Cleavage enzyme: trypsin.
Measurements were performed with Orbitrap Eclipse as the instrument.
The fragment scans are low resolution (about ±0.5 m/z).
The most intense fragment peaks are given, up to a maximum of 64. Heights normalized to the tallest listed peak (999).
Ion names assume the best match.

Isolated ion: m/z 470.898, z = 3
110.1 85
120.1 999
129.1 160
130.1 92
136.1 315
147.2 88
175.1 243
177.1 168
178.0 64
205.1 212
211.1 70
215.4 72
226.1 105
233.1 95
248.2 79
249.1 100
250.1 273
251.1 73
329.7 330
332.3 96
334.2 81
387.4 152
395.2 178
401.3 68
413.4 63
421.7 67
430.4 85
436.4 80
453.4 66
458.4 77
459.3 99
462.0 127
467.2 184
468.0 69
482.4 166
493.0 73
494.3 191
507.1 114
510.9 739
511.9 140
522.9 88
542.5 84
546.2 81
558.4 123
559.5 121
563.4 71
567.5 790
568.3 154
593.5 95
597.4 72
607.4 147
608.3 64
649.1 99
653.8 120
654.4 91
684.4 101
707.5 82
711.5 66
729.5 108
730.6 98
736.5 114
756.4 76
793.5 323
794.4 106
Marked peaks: y1 +R at 175.1; y3 +VR at 430.4; y5²⁺ +VE at 329.7; y6²⁺ +D at 387.4; y7²⁺ +C(+57.02) at 467.2; y8²⁺ +S at 510.9; y9²⁺ +L at 567.5; y10²⁺ +Y at 649.1; y3-NH3 at 413.4; y6-NH3 at 756.4; y7-H2O²⁺ at 458.4; b8-H2O²⁺ at 482.4; a2 at 250.1; Y immonium at 136.1
Matches:
1. NYLSC(+57.02)DVEVRR (near certain)
Elemental formula: C58H95N19O20S
Calculated mass: 1409.6721 Da
Bonds covered: 8 of 10
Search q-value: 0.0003
Neutral mass: 1409.672 Da